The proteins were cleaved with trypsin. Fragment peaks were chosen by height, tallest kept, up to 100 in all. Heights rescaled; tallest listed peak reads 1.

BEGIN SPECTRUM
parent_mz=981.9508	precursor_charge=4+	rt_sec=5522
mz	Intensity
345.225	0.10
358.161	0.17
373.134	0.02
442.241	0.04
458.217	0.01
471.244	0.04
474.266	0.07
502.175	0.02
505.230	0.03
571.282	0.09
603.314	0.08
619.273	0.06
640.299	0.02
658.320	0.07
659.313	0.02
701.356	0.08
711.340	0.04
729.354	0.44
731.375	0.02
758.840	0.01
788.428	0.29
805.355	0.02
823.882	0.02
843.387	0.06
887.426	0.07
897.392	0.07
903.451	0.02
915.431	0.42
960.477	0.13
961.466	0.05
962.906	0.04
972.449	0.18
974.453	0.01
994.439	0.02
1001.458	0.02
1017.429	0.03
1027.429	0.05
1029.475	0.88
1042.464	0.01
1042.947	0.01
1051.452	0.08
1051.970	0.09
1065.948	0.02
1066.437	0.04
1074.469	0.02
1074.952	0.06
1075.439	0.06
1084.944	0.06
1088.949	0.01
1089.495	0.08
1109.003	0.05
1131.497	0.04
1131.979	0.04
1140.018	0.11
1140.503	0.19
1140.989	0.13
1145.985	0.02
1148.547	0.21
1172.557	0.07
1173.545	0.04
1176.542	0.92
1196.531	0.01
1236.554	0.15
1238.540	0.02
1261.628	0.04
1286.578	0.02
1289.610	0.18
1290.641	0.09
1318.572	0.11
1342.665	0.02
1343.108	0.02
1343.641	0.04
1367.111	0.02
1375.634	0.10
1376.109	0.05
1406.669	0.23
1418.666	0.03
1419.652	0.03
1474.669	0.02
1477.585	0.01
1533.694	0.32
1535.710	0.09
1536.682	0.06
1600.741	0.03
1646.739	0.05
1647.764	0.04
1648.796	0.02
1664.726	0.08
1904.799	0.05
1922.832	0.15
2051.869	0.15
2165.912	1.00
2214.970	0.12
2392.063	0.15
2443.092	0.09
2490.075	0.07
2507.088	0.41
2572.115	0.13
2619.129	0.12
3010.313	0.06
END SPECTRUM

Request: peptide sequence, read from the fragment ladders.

The precursor's neutral mass is 3923.774 Da, given m/z 981.9508 and charge 4+.

y series | from C-terminus | start H2O + H+ (19.018):
y ion 345.225: +326.207 = a gap (residues unknown)
y ion 474.266: +129.041 = E
y ion 603.314: +129.048 = E
y ion 788.428: +185.114 = a gap that fits G + K (order open)
y ion 903.451: +115.023 = D
y ion 960.477: +57.026 = G
y ion 1236.554: +276.077 = a gap that fits E + M(+15.99) (order open)
y ion 1406.669: +170.115 = a gap that fits A + V, or G + L/I (order open)
y ion 1535.710: +129.041 = E
y ion 1922.832: +387.122 = a gap (residues unknown)
y ion 2051.869: +129.037 = E
y ion 2165.912: +114.043 = N
y ion 2392.063: +226.151 = possibly L/I + L/I
y ion 2507.088: +115.025 = D
y ion 3010.313: +503.225 = a gap (residues unknown)
Interval from the last y ion to the full peptide (MH+): 914.47 = a gap (residues unknown)

From the N-terminus, the b series, with one proton (1.007) as its origin:
b ion 442.241: +441.234 = a gap (residues unknown)
b ion 571.282: +129.041 = E
b ion 658.320: +87.038 = S
b ion 729.354: +71.034 = A
b ion 915.431: +186.077 = W
b ion 972.449: +57.018 = G
b ion 1029.475: +57.026 = G
b ion 1176.542: +147.067 = F
b ion 1289.610: +113.068 = L/I
b ion 1418.666: +129.056 = E
b ion 1533.694: +115.028 = D

So far the sequence reads <441.234>ESAWGGFLED<226.151>NE<387.122>E<170.115><276.077>GD<185.114>EE<326.207>, with masses in place of the unread parts. L is written for L/I.

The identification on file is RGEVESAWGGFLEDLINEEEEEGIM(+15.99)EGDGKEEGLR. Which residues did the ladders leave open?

The gap of 441.234 is RGEV, calculated 441.234.
The gap of 226.151 is LI, calculated 226.168.
The gap of 387.122 is EEE, calculated 387.128.
The gap of 170.115 is GI, calculated 170.106.
The gap of 276.077 is M(+15.99)E, calculated 276.078.
The gap of 185.114 is GK, calculated 185.116.
The gap of 326.207 is GLR, calculated 326.207.
Its calculated mass is 3923.764 Da, and the precursor gives 3923.774.

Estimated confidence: 99%
Interpreted peaks: 345.23: y(3); 358.16: int EVE; 373.13: int NEE; 442.24: b(4); 458.22: b(8)^2+; 471.24: int LEDL; 474.27: y(4); 502.18: int NEEE; 505.23: int FLED; 571.28: b(5); 603.31: y(5); 640.30: b(6)-H2O; 658.32: b(6); 701.36: a(7); 711.34: b(7)-H2O; 729.35: b(7); 758.84: b(14)-NH3^2+; 788.43: y(7); 823.88: b(15)^2+; 897.39: y(16)^2+; 903.45: y(8); 915.43: b(8); 960.48: y(9); 972.45: b(9); 1017.43: y(18)-H2O^2+; 1029.48: b(10); 1074.47: y(19)-H2O^2+; 1074.95: y(19)-NH3^2+; 1131.50: y(20)-NH3^2+; 1140.02: y(20)^2+; 1148.55: a(11); 1172.56: y(11)-CH4SO; 1176.54: b(11); 1196.53: y(21)^2+; 1236.55: y(11); 1261.63: a(12); 1286.58: y(23)-CH4SO^2+; 1289.61: b(12); 1318.57: y(23)^2+; 1342.67: y(13)-CH4SO; 1406.67: y(13); 1418.67: b(13); 1474.67: b(26)-NH3^2+; 1533.69: b(14); 1535.71: y(14); 1600.74: y(15)-CH4SO; 1646.74: y(15)-H2O; 1664.73: y(15); 1904.80: y(17)-H2O; 1922.83: y(17); 2051.87: y(18); 2165.91: y(19); 2392.06: y(21); 2443.09: y(22)-CH4SO; 2490.08: y(22)-NH3; 2507.09: y(22); 2619.13: y(23)-NH3; 3010.31: y(27)